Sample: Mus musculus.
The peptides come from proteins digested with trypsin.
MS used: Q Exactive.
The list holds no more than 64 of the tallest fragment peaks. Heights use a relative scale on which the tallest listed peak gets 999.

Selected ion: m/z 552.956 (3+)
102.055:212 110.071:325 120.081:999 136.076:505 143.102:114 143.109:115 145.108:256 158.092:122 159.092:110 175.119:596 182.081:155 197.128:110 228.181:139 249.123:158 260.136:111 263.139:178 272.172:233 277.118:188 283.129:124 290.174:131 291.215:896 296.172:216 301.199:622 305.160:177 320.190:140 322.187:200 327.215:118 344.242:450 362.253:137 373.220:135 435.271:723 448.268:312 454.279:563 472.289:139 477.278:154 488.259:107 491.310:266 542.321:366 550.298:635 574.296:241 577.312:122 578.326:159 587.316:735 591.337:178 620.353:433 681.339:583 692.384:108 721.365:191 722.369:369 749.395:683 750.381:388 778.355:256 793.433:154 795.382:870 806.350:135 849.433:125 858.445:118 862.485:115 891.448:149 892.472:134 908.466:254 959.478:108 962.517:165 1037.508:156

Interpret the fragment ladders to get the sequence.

The neutral mass of the precursor (m/z 552.956, 3+) is 1655.846 Da.

y series, C-terminal end first, starting from the mass of water plus a proton (19.018):
y1 175.119: +156.101 = R
y2 322.187: +147.068 = F
y3 435.271: +113.084 = L/I
y4 550.298: +115.027 = D
y5 681.339: +131.041 = M
y6 795.382: +114.043 = N
y7 908.466: +113.084 = L/I
y8 1037.508: +129.042 = E
Difference between MH+ and the last y ion: 619.35 = residues not identified by this step

b ladder from the N-terminus, baseline proton = 1.007:
b2 344.242: +343.235 = a gap consistent with A + K(+144.10)
b3 491.310: +147.068 = F
b4 620.353: +129.043 = E
b5 749.395: +129.042 = E
b6 862.485: +113.090 = L/I

Result: [343.235 Da]FEELNMDLFR, incomplete where a mass is shown. Mass does not tell L from I, so L stands for either.

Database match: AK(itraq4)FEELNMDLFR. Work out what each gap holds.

AK(itraq4) weighs 343.234, for the gap of 343.235.
Its calculated mass is 1655.846 Da, and the precursor gives 1655.846.

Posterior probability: 99%
Labelled peaks:
F immonium: 120.081
y6: 795.382
y3: 435.271
b5: 749.395
y4: 550.298
y1: 175.119
y5: 681.339
b2: 344.242
b4: 620.353
b3: 491.310
tag ion: 145.108
y6-NH3: 778.355
y7: 908.466
E immonium: 102.055
y2: 322.187
int(FE): 277.118
y2-NH3: 305.160
int(FE-CO): 249.123
y8: 1037.508
y7-NH3: 891.448
y1-NH3: 158.092
b2-NH3: 327.215
b6: 862.485